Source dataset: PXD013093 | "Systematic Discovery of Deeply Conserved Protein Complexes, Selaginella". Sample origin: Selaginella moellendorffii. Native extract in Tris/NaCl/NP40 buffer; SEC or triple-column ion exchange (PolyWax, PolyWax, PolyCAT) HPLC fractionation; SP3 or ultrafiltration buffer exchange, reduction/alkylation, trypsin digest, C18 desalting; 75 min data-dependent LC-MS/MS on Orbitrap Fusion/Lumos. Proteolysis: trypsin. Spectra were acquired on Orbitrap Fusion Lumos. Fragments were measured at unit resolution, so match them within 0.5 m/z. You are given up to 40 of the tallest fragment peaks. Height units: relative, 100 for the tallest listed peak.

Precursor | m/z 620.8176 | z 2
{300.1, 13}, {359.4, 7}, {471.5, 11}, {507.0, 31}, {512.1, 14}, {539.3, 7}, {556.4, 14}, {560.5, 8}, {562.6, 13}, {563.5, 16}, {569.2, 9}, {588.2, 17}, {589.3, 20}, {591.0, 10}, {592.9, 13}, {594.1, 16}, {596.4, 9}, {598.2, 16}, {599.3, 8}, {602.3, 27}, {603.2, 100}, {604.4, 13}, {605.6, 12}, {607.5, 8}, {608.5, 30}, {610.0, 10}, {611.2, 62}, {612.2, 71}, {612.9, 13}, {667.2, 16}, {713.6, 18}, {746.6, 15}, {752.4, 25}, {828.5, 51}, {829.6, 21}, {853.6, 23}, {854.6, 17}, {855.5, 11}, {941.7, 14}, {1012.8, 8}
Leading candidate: DLAIDSSQHVR
Confidence: 99%
Chemical formula: C51H85N17O19
Calculated mass: 1239.6208 Da
Precursor error: -0.1 ppm
From protein: Phosphatase PP2A regulatory subunit A/Splicing factor 3B subunit 1-like HEAT repeat domain-containing protein (SELMODRAFT_232183, D8RS10)
Position in protein: 324-334
Taxon: Selaginella moellendorffii
Assignments:
y4 539.3
y6 713.6
y7 828.5
y8 941.7
y8++ 471.5
y9 1012.8
y9++ 507.0
y10++ 563.5
b3 300.1
prec-H2O++ 612.2
y7 isotope 829.6